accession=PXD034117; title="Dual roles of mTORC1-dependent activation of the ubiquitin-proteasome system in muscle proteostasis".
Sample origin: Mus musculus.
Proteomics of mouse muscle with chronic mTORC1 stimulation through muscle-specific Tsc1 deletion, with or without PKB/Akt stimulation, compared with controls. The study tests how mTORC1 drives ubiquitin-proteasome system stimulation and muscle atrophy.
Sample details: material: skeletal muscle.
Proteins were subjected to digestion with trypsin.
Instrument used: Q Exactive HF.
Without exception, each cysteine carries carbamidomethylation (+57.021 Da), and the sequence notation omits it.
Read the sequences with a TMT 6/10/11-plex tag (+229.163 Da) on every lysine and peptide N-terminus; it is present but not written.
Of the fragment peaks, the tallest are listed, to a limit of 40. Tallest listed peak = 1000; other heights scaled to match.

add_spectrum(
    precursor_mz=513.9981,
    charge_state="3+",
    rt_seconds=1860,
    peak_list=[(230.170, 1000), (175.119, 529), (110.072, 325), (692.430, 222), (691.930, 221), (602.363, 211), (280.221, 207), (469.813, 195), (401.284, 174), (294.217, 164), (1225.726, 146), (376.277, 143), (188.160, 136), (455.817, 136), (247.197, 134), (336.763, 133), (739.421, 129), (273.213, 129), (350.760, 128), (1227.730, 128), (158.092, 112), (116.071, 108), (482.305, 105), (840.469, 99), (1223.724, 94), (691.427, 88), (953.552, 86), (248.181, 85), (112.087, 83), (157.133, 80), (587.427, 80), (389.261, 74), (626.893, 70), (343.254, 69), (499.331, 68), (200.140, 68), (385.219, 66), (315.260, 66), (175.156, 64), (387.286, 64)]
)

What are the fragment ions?
175.12 y(1) +R; 602.36 y(5); 739.42 y(6) +H; 840.47 y(7) +T; 953.55 y(8) +L; 587.43 b(1) +K; 294.22 b(1)++; 350.76 b(2)++ +L; 401.28 b(3)++ +T; 469.81 b(4)++ +H; 626.89 b(7)++ +SLN; 158.09 y(1)-NH3; 385.22 y(3)-NH3; 110.07 imm. H; 112.09 imm. R-NH3; 230.17 intact tag

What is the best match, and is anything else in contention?
KLTHSLNIR [99%]

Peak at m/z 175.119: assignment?
mz=175.119; ion=y(1); description=the last residue (R), charge 1+

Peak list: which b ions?
b1, b2, b3, b4 and b7.